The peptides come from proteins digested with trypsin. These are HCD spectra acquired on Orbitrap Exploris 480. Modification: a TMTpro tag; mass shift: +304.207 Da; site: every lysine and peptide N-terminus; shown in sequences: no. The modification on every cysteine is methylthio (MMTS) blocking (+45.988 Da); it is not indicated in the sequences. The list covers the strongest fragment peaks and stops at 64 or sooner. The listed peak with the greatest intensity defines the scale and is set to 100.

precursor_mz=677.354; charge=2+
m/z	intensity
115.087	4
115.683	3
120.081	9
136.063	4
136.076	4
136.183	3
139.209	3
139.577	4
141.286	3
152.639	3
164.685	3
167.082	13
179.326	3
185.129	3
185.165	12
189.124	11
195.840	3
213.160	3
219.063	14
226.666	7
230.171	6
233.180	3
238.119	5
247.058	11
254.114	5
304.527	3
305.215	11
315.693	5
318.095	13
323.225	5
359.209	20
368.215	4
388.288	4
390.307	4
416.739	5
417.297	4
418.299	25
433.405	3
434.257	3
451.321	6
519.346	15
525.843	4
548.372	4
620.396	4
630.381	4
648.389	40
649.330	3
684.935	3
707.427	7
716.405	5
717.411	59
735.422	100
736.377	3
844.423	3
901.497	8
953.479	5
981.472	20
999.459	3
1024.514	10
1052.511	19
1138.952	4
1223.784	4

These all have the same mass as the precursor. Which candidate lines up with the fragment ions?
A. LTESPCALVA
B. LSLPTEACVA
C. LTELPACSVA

Answer A: LTESPCALVA. Matched b and y fragment ions: 7 for A, 2 for B and 4 for C.

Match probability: 99%
Assignments:
- 189.124: y2
- 418.299: b1
- 519.346: b2
- 648.389: b3
- 735.422: b4
- 981.472: b6
- 1052.511: b7
- 630.381: b3-H2O
- 717.411: b4-H2O
- 390.307: a1
- 620.396: a3
- 707.427: a4
- 953.479: a6
- 1024.514: a7
- 185.129: int. AL
- 185.165: int. LV-CO
- 213.160: int. LV
- 219.063: int. PC-CO
- 247.058: int. PC
- 318.095: int. PCA
- 305.215: cleaved tag